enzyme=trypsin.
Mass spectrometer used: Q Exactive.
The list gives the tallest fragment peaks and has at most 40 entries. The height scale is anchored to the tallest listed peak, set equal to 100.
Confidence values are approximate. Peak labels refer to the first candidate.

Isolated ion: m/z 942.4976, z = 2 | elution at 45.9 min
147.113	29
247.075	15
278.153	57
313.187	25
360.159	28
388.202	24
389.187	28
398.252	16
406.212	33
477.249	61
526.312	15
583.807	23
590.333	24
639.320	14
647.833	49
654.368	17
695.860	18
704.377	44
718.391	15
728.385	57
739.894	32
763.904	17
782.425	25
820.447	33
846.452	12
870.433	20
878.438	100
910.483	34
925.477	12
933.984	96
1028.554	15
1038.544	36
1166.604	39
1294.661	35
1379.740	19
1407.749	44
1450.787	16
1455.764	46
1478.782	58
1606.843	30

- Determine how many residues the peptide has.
  15 residues in total.

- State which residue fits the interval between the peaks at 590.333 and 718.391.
  The gap amounts to 128.058; the matching residue is glutamine (Q) at residue mass 128.059.

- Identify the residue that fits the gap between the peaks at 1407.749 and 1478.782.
  The residue matching the gap of 71.033 is alanine (A), residue mass 71.037.

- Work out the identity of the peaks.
  147.11 [y1], 278.15 [y2], 406.21 [y3], 477.25 [y4], 590.33 [y5], 718.39 [y6], 846.45 [y7], 398.25 [b3], 526.31 [b4], 654.37 [b5], 782.43 [b6], 910.48 [b7], 1038.54 [b8], 1166.60 [b9], 583.81 [b9^2+], 1294.66 [b10], 647.83 [b10^2+], 1407.75 [b11], 704.38 [b11^2+], 1478.78 [b12], 739.89 [b12^2+], 1606.84 [b13], 388.20 [y3-H2O], 389.19 [y3-NH3], 639.32 [b10-NH3^2+], 695.86 [b11-NH3^2+], 1450.79 [a12], 933.98 [precursor-NH3^2+], 313.19 [internal-QLA]

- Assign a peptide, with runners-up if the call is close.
  RLQQQQQQQQLAQMK (99%)

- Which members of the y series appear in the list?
  y1, y2, y3, y4, y5, y6 and y7.

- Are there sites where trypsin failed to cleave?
  Uncut after R1; total 1.